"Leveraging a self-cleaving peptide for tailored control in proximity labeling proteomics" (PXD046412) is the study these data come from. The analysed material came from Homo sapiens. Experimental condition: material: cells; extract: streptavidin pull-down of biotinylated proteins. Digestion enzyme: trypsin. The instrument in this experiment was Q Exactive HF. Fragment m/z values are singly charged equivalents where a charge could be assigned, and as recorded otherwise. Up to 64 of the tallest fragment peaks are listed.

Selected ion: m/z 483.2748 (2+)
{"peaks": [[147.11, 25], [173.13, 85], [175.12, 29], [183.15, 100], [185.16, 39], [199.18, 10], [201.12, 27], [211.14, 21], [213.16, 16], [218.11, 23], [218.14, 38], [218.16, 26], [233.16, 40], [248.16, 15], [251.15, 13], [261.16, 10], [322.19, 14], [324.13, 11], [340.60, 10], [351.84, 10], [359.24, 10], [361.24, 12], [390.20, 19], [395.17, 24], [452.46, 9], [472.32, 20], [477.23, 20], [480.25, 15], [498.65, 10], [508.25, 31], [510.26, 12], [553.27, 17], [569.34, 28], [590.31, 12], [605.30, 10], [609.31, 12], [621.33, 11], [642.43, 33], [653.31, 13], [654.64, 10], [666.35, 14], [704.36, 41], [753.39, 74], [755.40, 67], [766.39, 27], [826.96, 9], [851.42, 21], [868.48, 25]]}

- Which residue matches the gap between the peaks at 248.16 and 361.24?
  The distance between the peaks is 113.08, which fits the residue mass of leucine or isoleucine (L/I), 113.08.

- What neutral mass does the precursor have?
  The value is 964.535 Da, the product of (m/z − 1.00728) and 2.

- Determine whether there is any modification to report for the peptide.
  No, there is none to report.

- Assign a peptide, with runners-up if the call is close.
  PLADAHLTK
Match probability: 99%

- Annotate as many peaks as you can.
  a(2) = 183.15; y(7) = 755.40; y(5) = 569.34; y(1) = 147.11; y(8) = 868.48; internal ADAH = 395.17; b(2) = 211.14; y(2) = 248.16; internal AHL = 322.19; y(6)-H2O = 666.35; y(3) = 361.24; internal DAH = 324.13; b(6) = 605.30

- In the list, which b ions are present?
  b2 and b6.

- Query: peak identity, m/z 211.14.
  Ion: b(2). m/z: 211.14. Corresponds to the first 2 residues (PL), charge 1+.

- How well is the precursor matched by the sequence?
  The expected m/z is 483.2744, making the error +0.9 ppm.